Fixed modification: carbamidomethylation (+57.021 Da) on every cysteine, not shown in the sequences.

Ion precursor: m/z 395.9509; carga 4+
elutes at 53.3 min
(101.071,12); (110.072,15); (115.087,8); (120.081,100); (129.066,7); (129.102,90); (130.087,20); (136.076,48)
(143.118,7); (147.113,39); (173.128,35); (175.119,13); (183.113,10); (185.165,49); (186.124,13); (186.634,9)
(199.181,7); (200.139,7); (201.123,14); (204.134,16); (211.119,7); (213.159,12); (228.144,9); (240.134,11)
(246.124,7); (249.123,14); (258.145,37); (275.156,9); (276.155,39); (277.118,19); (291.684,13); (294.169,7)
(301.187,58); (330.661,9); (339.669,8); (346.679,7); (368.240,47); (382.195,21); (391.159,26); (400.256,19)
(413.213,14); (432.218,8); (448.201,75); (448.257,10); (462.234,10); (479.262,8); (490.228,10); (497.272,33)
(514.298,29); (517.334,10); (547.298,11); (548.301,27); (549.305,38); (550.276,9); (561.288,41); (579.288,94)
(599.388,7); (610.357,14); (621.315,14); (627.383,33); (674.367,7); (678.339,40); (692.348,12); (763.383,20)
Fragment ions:
  147.11 y1
  276.16 y2
  413.21 y3
  550.28 y4
  621.32 y5
  692.35 y6
  346.68 y6^2
  763.38 y7
  382.20 y7^2
  277.12 b2
  391.16 b3
  490.23 b4
  129.10 y1-H2O
  130.09 y1-NH3
  258.15 y2-H2O
  249.12 a2
  462.23 a4
  101.07 immonium Q
  110.07 immonium H
  120.08 immonium F
Rank 1: FENVQSLAAAHHEK
Confidence in the match: 0.99
Modified residues: none; Monoisotopic mass: 1579.7743 Da; Backbone bonds with an ion: 10 of 13; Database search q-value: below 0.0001; Taxon: Mus musculus; Neutral mass: 1579.774 Da; Stretches of unproven order: F1-E2, Q5-L7
Likely co-fragmented peptide: KATVNLLGDEK, 3+, precursor 396.56. Ions: b2 200.14, b3 301.19, b4 400.26, y4 448.20, b5 514.30, y5 561.29, b6 627.38, y6 674.37

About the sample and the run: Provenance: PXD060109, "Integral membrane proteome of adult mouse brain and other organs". The specimen is from Mus musculus. The sample: genotype: wild type; material: lung; extract: integral membrane fraction (carbonate-extracted); time: adult. The protease used was trypsin.